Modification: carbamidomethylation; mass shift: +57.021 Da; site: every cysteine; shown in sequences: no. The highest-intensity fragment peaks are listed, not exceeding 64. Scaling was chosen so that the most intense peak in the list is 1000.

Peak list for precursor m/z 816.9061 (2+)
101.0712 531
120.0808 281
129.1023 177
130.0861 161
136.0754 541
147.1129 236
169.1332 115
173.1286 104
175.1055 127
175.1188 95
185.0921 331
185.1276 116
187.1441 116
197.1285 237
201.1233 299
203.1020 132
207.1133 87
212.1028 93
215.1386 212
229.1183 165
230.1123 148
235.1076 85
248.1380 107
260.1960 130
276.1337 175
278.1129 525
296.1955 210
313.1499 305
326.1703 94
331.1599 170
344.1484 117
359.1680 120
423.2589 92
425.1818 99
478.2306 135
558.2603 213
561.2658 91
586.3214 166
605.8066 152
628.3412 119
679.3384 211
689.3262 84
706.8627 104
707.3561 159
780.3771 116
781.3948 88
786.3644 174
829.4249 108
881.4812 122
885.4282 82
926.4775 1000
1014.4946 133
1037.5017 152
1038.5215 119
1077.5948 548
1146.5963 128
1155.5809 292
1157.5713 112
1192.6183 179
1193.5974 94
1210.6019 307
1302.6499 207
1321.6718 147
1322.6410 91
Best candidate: TTQFTQPGWYYLK - 0.99
Elemental formula: C79H109N17O21
Monoisotopic mass: 1631.7984 Da
Precursor error: -0.5 ppm
Matched intensity: 49%
Bond coverage: 9 of 12
Species: Homo sapiens
Order taken from the database: T5-Q6, G8-W9
Labelled peaks: {"926.4775": "y7", "136.0754": "Imm-Y", "101.0712": "Imm-Q", "185.0921": "b2-H2O", "313.1499": "b3-H2O", "1155.5809": "y9", "120.0808": "Imm-F", "147.1129": "y1", "1302.6499": "y10", "129.1023": "y1-H2O", "276.1337": "internal QF", "331.1599": "b3", "586.3214": "y4", "130.0861": "y1-NH3", "1037.5017": "y8-NH3", "230.1123": "internal TQ", "478.2306": "b4", "203.1020": "b2", "260.1960": "y2", "175.1055": "a2", "829.4249": "y6", "248.1380": "internal QF-CO", "212.1028": "internal TQ-H2O", "423.2589": "y3", "561.2658": "b5-H2O", "689.3262": "b6-H2O"}

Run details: Organism(s): Homo sapiens. The sample: material: FFPE prostate tissue; method: super-SILAC spike-in, SAX fractionation, Q Exactive. These are HCD spectra.